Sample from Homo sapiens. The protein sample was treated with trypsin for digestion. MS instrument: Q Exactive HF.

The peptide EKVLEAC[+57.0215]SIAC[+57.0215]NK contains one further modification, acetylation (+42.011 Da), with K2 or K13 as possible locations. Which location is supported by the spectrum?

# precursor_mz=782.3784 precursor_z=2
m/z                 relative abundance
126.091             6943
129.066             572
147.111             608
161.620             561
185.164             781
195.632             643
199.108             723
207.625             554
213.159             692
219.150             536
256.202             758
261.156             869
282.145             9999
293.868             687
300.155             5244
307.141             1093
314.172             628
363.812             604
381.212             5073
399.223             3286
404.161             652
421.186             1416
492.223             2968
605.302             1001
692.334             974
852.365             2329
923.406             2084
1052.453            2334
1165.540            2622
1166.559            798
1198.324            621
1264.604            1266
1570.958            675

Modified at K2: EK[+42.0106]VLEAC[+57.0215]SIAC[+57.0215]NK. The assignment to K2 agrees with b2 at 300.155, b3 at 399.223 and y4 at 492.223, while the assignment to K13 does not.

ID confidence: secure
Assignments: 126.091 [imm. K(ac)-NH3], 147.111 [y1], 185.164 [internal VL-CO], 213.159 [internal VL], 261.156 [y2], 282.145 [b2-H2O], 300.155 [b2], 314.172 [internal LEA], 381.212 [b3-H2O], 399.223 [b3], 404.161 [y3-NH3], 421.186 [y3], 492.223 [y4], 605.302 [y5], 692.334 [y6], 852.365 [y7], 923.406 [y8], 1052.453 [y9], 1165.540 [y10], 1264.604 [y11]